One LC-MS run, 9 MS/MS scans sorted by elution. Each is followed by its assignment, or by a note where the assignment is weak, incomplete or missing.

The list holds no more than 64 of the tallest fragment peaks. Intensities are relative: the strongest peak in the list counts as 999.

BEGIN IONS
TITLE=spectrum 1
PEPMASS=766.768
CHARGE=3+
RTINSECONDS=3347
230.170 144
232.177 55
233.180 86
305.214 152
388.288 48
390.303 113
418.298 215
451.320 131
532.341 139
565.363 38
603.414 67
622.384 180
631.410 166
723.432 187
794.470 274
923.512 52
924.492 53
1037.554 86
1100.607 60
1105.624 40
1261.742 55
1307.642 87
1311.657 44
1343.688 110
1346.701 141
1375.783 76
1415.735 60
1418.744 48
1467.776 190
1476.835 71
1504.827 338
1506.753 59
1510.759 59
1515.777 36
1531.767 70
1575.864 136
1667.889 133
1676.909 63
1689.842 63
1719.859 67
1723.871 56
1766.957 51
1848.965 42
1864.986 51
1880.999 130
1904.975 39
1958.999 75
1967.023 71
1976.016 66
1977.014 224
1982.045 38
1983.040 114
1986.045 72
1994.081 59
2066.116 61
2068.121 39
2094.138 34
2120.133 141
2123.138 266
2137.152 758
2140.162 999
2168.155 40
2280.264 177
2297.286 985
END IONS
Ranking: no confident match

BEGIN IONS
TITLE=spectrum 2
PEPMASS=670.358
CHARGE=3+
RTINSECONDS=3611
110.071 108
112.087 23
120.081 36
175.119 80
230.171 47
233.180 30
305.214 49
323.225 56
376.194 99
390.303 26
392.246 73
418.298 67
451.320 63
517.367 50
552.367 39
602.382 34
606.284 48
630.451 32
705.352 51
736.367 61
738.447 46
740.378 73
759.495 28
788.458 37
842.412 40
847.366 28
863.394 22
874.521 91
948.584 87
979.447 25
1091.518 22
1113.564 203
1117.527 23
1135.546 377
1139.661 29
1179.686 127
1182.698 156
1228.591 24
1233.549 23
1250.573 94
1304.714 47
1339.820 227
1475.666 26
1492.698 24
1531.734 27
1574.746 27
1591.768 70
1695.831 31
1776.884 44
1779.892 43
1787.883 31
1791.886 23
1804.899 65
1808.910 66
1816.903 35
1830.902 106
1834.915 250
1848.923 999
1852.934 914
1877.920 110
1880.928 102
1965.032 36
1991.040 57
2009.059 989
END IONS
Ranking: no peptide assigned

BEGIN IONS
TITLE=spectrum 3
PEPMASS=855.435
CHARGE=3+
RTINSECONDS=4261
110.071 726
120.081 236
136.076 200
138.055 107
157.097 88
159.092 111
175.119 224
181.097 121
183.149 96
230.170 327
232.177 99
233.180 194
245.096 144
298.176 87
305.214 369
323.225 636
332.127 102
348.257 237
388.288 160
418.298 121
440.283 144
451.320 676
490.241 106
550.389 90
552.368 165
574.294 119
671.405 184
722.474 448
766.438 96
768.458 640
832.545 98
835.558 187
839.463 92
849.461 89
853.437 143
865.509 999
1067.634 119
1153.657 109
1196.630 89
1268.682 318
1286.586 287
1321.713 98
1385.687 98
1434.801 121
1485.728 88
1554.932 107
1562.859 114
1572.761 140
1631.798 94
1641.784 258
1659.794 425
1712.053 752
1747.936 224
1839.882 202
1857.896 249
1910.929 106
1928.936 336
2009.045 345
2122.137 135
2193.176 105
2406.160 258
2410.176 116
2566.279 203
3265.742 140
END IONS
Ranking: no reliable match

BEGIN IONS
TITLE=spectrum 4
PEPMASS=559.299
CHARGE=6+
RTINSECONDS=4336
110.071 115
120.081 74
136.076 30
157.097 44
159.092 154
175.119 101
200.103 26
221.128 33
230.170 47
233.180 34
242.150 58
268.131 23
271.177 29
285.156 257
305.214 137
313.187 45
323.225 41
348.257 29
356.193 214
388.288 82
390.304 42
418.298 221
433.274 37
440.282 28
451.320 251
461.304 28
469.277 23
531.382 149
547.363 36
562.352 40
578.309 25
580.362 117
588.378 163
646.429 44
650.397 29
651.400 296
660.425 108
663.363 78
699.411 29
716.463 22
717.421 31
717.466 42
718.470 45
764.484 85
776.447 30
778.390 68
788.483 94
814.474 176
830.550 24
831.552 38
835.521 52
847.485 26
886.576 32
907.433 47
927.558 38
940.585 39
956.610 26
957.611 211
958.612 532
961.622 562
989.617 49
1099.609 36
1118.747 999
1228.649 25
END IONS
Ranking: {"(+304.21)-LLEQWEK(+304.21)DDDIEEGDLPEHK(+304.21)": 0.99}
Peak annotations: 451.320 y1; 418.298 b1; 814.474 y4; 588.378 y2; 159.092 Imm-W; 531.382 b2; 305.214 intact tag; 110.071 Imm-H; 660.425 b3; 788.483 b4; 663.363 internal-K(+304.21)DD; 778.390 internal-K(+304.21)DDD; 390.304 a1; 927.558 y5; 1099.609 y7; 717.421 y3; 699.411 y3-H2O; 1228.649 y8

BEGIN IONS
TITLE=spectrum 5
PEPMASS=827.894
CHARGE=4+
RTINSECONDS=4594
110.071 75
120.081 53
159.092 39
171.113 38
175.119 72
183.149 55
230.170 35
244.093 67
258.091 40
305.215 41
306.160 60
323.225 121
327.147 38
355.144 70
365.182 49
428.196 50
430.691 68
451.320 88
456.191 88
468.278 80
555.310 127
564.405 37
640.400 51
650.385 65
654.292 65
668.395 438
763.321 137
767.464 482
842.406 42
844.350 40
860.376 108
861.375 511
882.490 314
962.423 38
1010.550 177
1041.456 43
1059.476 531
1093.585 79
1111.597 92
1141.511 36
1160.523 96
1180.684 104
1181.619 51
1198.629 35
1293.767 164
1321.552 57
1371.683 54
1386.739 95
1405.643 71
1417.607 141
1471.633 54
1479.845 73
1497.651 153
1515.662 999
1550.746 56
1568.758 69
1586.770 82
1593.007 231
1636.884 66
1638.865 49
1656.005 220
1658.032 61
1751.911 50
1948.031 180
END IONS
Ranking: {"(+304.21)-YSLVDQTSGDQSPLPPC(+57.02)TPTPPC(+57.02)AEMR": 0.90}
Peak annotations: 767.464 b4; 668.395 b3; 882.490 b5; 1010.550 b6; 763.321 y6; 555.310 b2; 860.376 y7; 1111.597 b7; 456.191 internal-PPC(+57.02)T; 468.278 b1; 1093.585 b7-H2O; 175.119 y1; 355.144 internal-PPC(+57.02); 430.691 y7²⁺; 654.292 internal-PPC(+57.02)TPT; 650.385 b3-H2O; 306.160 y2; 640.400 a3; 1041.456 y9-NH3; 305.215 intact tag; 1141.511 y10-H2O; 1198.629 b8

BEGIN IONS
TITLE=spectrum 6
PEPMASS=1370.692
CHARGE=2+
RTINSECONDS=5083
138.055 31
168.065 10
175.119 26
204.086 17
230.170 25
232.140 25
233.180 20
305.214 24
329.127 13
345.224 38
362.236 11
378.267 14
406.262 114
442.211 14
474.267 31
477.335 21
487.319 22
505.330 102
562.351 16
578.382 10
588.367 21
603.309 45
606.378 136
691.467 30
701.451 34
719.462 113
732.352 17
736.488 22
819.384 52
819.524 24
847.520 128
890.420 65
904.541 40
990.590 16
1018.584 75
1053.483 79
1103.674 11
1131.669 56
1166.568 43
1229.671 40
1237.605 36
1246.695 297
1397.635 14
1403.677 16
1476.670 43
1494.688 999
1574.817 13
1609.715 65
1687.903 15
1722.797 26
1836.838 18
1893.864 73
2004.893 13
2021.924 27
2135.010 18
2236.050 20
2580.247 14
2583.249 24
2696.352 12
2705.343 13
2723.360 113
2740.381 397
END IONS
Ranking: {"(+304.21)-TVTLQGNLDPC(+57.02)ALYASEEEIGR": 0.99}
Peak annotations: 1494.688 y13; 2740.381 prec; 1246.695 b9; 606.378 b3; 847.520 b5; 406.262 b1; 719.462 b4; 505.330 b2; 1053.483 y9; 1018.584 b7; 1893.864 y17; 890.420 y8; 1609.715 y14; 1131.669 b8; 819.384 y7; 603.309 y5; 1476.670 y13-H2O; 1166.568 y10; 904.541 b6; 1229.671 b9-NH3; 345.224 y3; 1237.605 y11; 701.451 b4-H2O; 474.267 y4; 691.467 a4; 2021.924 y18; 1722.797 y15; 175.119 y1; 232.140 y2; 819.524 a5; 305.214 intact tag; 487.319 b2-H2O; 477.335 a2; 588.367 b3-H2O; 2236.050 y20; 1836.838 y16; 2135.010 y19; 732.352 y6; 990.590 a7; 1687.903 b13; 378.267 a1; 1397.635 y12; 442.211 internal-PC(+57.02)AL; 329.127 internal-PC(+57.02)A; 1574.817 b12; 2004.893 y18-NH3; 1103.674 a8; 578.382 a3

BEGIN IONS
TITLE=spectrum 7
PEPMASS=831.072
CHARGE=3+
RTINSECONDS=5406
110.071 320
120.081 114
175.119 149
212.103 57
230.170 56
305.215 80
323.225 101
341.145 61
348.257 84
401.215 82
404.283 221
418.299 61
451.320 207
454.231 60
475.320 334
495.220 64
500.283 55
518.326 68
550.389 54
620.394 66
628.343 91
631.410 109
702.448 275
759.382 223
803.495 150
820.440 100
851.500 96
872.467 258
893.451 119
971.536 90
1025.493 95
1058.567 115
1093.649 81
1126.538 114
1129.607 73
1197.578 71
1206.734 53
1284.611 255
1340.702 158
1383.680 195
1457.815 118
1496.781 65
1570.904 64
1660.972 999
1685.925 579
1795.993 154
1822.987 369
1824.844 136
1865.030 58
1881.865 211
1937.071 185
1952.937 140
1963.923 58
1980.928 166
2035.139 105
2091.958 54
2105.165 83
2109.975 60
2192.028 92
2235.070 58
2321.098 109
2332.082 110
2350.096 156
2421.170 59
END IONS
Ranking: unknown

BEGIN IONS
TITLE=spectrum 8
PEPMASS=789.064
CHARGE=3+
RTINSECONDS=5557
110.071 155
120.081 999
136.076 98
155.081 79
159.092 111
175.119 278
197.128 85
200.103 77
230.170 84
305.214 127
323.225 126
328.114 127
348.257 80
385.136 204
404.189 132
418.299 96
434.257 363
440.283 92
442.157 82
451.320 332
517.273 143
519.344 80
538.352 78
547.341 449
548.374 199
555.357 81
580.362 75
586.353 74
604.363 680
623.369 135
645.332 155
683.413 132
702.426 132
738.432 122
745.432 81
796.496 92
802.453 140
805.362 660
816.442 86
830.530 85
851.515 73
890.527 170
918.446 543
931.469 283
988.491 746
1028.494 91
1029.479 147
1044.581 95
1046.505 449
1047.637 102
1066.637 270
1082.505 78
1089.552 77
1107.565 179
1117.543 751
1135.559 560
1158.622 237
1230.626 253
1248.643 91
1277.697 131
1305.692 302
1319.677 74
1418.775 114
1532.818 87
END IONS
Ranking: unassigned

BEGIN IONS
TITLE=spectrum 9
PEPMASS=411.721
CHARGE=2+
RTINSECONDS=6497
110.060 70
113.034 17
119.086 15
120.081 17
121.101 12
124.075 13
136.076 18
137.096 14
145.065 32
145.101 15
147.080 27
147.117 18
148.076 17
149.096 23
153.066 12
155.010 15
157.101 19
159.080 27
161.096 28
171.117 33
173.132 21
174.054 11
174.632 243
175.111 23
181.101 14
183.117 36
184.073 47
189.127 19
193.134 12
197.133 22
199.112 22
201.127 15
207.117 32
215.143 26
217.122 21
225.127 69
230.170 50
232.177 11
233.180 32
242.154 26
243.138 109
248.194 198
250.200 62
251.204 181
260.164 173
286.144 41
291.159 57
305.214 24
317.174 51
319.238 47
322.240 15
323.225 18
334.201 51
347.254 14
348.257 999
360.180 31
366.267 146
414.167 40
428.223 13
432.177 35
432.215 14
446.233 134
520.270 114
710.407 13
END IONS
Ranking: not identified

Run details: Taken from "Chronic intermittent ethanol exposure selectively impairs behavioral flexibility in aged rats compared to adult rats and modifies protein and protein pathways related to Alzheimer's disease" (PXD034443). The specimen is from Rattus norvegicus. Sample details: material: hippocampus; time: aged (70 weeks old at start); tmt mix: ethanol gavage and water gavage rats; fraction: 20. The peptides come from proteins digested with trypsin. Data acquired on Q Exactive HF.